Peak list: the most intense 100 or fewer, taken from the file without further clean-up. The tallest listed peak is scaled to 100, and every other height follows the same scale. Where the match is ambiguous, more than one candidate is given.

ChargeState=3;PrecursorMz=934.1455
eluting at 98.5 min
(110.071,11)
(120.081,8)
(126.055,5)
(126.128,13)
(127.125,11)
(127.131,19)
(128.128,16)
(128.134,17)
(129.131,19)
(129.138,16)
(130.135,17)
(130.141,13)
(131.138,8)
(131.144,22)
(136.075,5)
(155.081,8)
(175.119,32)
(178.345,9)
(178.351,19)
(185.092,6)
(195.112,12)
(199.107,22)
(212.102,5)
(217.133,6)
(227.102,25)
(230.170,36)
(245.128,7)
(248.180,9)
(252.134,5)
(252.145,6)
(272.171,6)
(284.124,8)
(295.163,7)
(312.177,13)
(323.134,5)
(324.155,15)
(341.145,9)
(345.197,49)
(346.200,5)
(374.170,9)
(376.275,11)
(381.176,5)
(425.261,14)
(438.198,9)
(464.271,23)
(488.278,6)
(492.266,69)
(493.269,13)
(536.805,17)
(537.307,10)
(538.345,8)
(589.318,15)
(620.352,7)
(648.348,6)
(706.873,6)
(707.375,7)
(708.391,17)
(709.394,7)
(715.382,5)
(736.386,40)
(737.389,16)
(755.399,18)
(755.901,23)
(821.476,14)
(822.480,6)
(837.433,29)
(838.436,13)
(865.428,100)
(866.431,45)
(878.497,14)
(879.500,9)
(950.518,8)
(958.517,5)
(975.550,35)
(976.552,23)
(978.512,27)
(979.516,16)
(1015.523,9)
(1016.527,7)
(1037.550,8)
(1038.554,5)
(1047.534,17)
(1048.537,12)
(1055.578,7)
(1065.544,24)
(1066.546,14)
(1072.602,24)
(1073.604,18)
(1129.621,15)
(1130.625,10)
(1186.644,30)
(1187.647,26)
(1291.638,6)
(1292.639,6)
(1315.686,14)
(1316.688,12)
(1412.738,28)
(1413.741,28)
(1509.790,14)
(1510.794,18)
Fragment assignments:
175.119	y1 +R
312.177	y2 +H
425.261	y3 +L
538.345	y4 +I
821.476	y6 +PW
878.497	y7 +G
975.550	y8 +P
488.278	y8++
1072.602	y9 +P
536.805	y9++
1129.621	y10 +G
1186.644	y11 +G
1315.686	y12 +E
1412.738	y13 +P
706.873	y13++
1509.790	y14 +P
755.399	y14++
345.197	b1 +(tmt)-D
492.266	b2 +F
589.318	b3 +P
736.386	b4 +F
865.428	b5 +E
978.512	b6 +L
1065.544	b7 +S
1291.638	b9 +PE
958.517	y8-NH3
1055.578	y9-NH3
1047.534	b7-H2O
464.271	a2
708.391	a4
837.433	a5
950.518	a6
1037.550	a7
155.081	int(GP)
185.092	int(SP)
195.112	int(PP)
199.107	int(PE-CO)
212.102	int(GGP)
217.133	int(FP-CO)
227.102	int(PE)
245.128	int(FP)
252.134	int(GPP)
284.124	int(PEG)
324.155	int(PEP)
341.145	int(PEGG)
374.170	int(PFE)
381.176	int(PPEG)
438.198	int(PPEGG)
648.348	int(PPGPWI)
110.071	immonium H
120.081	immonium F
230.170	intact tag
126.128	reporter
127.125	reporter
127.131	reporter
128.128	reporter
128.134	reporter
129.131	reporter
129.138	reporter
130.135	reporter
130.141	reporter
131.138	reporter
131.144	reporter
346.200	b1 iso1
493.269	b2 iso1
537.307	y9++ iso1
707.375	y13++ iso1
709.394	a4 iso1
737.389	b4 iso1
755.901	y14++ iso1
822.480	y6 iso1
838.436	a5 iso1
866.431	b5 iso1
879.500	y7 iso1
976.552	y8 iso1
979.516	b6 iso1
1038.554	a7 iso1
1048.537	b7-H2O iso1
1066.546	b7 iso1
1073.604	y9 iso1
1130.625	y10 iso1
1187.647	y11 iso1
1292.639	b9 iso1
1316.688	y12 iso1
1413.741	y13 iso1
1510.794	y14 iso1
Candidates:
#1 (tmt)-DFPFELSPEPPEGGPPGPWILHR: 99%
Modifications: a TMT 6/10/11-plex tag on the N-terminus | Formula: C130[13C]4H191N30[15N]O35 | Error: -2.7 ppm | Explained intensity: 93% | Cleavages seen: 20 of 22 | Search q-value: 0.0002 | Protein's organism: Mus musculus

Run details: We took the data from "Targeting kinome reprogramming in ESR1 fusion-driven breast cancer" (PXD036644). The study's record names Homo sapiens and Mus musculus. The sample: material: patient-derived xenograft tumor; clinical group: ER-positive breast cancer; fraction: 04. Proteolysis: trypsin. Precursors were fragmented using HCD; instrument: LTQ Orbitrap.